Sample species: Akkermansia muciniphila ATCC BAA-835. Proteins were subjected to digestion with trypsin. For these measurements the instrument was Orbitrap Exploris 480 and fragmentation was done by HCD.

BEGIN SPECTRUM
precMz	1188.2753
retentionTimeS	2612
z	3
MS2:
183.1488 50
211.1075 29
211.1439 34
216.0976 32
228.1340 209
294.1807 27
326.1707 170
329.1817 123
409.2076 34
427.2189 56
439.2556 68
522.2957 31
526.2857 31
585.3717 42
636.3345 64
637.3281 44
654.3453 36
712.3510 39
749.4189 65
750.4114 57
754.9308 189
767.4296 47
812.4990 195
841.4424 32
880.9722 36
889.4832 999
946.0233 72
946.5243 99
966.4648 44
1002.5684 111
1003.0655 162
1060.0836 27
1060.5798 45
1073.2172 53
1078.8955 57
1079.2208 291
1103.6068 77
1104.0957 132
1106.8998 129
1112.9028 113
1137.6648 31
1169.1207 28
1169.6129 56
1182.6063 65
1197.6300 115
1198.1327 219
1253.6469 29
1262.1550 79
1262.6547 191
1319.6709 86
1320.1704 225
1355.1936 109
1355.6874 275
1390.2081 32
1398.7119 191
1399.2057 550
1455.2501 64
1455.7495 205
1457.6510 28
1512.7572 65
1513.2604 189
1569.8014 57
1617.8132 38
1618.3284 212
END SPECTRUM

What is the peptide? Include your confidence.
LNTPLDLSADEGMSDLIPGDNRTPLDVQPIISR (99%)

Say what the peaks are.
183.1488 -> internal-PL-CO | 211.1075 -> b2-NH3+ | 211.1439 -> internal-PL | 216.0976 -> internal-NT | 228.1340 -> b2+ | 326.1707 -> internal-PLD | 329.1817 -> b3+ | 409.2076 -> b4-NH3+ | 427.2189 -> internal-TPLD | 439.2556 -> internal-PLDL | 522.2957 -> b5-NH3+ | 526.2857 -> internal-PLDLS | 585.3717 -> y5+ | 636.3345 -> b6-H2O+ | 637.3281 -> b6-NH3+ | 654.3453 -> b6+ | 749.4189 -> b7-H2O+ | 750.4114 -> b7-NH3+ | 754.9308 -> y13++ | 767.4296 -> b7+ | 812.4990 -> y7+ | 880.9722 -> y16-NH3++ | 889.4832 -> y16++ | 946.0233 -> y17++ | 946.5243 -> y17++ M+1 | 1002.5684 -> y18++ | 1003.0655 -> y18++ M+1 | 1060.0836 -> y19++ | 1060.5798 -> y19++ M+1 | 1103.6068 -> y20++ | 1137.6648 -> y10+ | 1169.1207 -> y21++ | 1169.6129 -> y21++ M+1 | 1182.6063 -> prec-NH3+++ | 1197.6300 -> y22++ | 1198.1327 -> y22++ M+1 | 1253.6469 -> y23-NH3++ | 1262.1550 -> y23++ | 1262.6547 -> y23++ M+1 | 1319.6709 -> y24++ | 1320.1704 -> y24++ M+1 | 1355.1936 -> y25++ | 1355.6874 -> y25++ M+1 | 1390.2081 -> y26-NH3++ | 1398.7119 -> y26++ | 1399.2057 -> y26++ M+1 | 1455.2501 -> y27++ | 1455.7495 -> y27++ M+1 | 1512.7572 -> y28++ | 1513.2604 -> y28++ M+1 | 1617.8132 -> y30++